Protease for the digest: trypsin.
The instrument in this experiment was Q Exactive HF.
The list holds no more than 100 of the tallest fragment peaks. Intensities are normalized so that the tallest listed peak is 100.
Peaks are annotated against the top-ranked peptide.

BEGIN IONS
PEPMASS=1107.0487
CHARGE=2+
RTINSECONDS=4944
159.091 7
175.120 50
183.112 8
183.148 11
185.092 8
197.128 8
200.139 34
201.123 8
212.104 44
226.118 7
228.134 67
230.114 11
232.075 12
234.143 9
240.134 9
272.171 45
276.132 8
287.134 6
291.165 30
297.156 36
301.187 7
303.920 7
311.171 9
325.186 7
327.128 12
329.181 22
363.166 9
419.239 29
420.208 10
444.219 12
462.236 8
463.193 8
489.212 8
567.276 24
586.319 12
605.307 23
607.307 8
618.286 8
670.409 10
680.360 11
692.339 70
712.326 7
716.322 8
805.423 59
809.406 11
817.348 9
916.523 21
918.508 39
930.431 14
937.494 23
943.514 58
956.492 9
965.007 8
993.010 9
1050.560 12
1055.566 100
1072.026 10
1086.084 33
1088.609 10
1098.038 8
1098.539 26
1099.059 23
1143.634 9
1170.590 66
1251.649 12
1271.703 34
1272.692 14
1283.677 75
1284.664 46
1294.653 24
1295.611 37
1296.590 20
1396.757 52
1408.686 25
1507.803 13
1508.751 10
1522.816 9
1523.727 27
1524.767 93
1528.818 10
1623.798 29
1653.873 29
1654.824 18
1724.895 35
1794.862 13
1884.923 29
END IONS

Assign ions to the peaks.
y1 (175.120) | y2 (272.171) | y3 (419.239) | y5 (605.307) | y6 (692.339) | y7 (805.423) | y8 (918.508) | y9 (1055.566) | y10 (1170.590) | y11 (1283.677) | y12 (1396.757) | y14 (1653.873) | y15 (1724.895) | y16 (1884.923) | b3 (230.114) | b4 (329.181) | b5 (489.212) | b8 (817.348) | b9 (930.431) | b12 (1295.611) | b13 (1408.686) | b17 (1794.862) | y13-NH3 (1507.803) | b3-H2O (212.104) | b4-H2O (311.171) | a4 (301.187) | precursor-H2O^2 (1098.038) | precursor-NH3^2 (1098.539) | int. IS-H2O (183.112) | int. IS (201.123) | int. C[Carbamidomethyl]A (232.075)

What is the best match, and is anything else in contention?
1. ASAVC[Carbamidomethyl]AEQLLDHIISGEFPR [fairly high]

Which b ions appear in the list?
b3, b4, b5, b8, b9, b12, b13 and b17.

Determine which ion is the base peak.
m/z 1055.566 is assigned as y9, that is, the last 9 residues (HIISGEFPR), charge 1+.